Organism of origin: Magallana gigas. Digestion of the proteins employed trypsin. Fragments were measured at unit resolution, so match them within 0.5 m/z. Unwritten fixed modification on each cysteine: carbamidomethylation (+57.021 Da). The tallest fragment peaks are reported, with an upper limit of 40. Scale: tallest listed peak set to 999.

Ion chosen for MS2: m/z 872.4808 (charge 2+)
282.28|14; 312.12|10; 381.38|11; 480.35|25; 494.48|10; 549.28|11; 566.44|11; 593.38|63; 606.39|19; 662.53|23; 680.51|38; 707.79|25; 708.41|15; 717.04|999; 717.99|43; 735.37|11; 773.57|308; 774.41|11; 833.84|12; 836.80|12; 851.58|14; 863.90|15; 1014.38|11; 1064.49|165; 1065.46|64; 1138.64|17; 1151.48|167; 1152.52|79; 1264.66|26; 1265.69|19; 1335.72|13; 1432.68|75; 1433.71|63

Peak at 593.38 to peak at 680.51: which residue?
The spacing of 87.13 matches serine (S), whose residue mass is 87.03.

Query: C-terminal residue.
K (lysine).

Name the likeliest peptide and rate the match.
1. VVLPALSPTMETGTISK	high, 99%

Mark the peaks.
m/z 606.39: y(6)
m/z 735.37: y(7)
m/z 1064.49: y(10)
m/z 1151.48: y(11)
m/z 1264.66: y(12)
m/z 1432.68: y(14)
m/z 717.04: y(14)²⁺
m/z 773.57: y(15)²⁺
m/z 480.35: b(5)
m/z 593.38: b(6)
m/z 680.51: b(7)
m/z 1138.64: b(11)
m/z 707.79: y(14)-H2O²⁺
m/z 662.53: b(7)-H2O
m/z 1065.46: y(10) 13C
m/z 1152.52: y(11) 13C
m/z 1265.69: y(12) 13C
m/z 1433.71: y(14) 13C

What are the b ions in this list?
b5, b6, b7 and b11.

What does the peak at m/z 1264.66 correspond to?
The signal at m/z 1264.66 is annotated y(12): the last 12 residues (LSPTMETGTISK), charge 1+.

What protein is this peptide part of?
Acetyltransferase component of pyruvate dehydrogenase complex (A0A8W8MV80), residues 109 to 125; it is shared, with other genes numbering 2.

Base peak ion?
Ion y(14)²⁺ is the peak at m/z 717.04: the last 14 residues (PALSPTMETGTISK), charge 2+.